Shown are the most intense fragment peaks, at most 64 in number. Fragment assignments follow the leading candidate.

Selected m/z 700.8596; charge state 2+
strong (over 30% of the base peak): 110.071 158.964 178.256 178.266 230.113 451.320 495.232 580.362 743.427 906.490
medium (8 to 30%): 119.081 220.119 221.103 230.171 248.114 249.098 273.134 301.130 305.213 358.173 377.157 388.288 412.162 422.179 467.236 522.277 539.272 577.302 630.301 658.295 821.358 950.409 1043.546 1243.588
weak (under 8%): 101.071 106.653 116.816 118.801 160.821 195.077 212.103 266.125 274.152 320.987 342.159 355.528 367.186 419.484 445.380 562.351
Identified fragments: 451.320 y1; 580.362 y2; 743.427 y3; 906.490 y4; 1043.546 y5; 522.277 y5++; 230.113 b2; 358.173 b3; 495.232 b4; 658.295 b5; 821.358 b6; 950.409 b7; 562.351 y2-H2O; 577.302 y6-H2O++; 212.103 b2-H2O; 467.236 a4; 630.301 a5; 266.125 internal QH; 273.134 internal HY-CO; 301.130 internal HY; 101.071 Q immonium; 110.071 H immonium; 305.213 intact tag
Peptide call: TQQHYYEK[TMTpro] (0.99)
Mods: a TMTpro tag on K8
Formula: C57[13C]7H94N14[15N]2O19
Mass error: -0.7 ppm
Bond coverage: 6 of 7
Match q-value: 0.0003
Residues the ladder does not order: T1-Q2

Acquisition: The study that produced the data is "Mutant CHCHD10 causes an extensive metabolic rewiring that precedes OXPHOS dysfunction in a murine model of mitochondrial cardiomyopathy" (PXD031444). Species of origin: Mus musculus. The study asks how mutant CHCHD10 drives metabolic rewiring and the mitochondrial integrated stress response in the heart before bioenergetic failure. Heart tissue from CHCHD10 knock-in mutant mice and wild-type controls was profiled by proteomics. The sample: material: heart. Digestion enzyme: trypsin. Acquisition details: instrument Orbitrap Fusion Lumos, fragmentation HCD.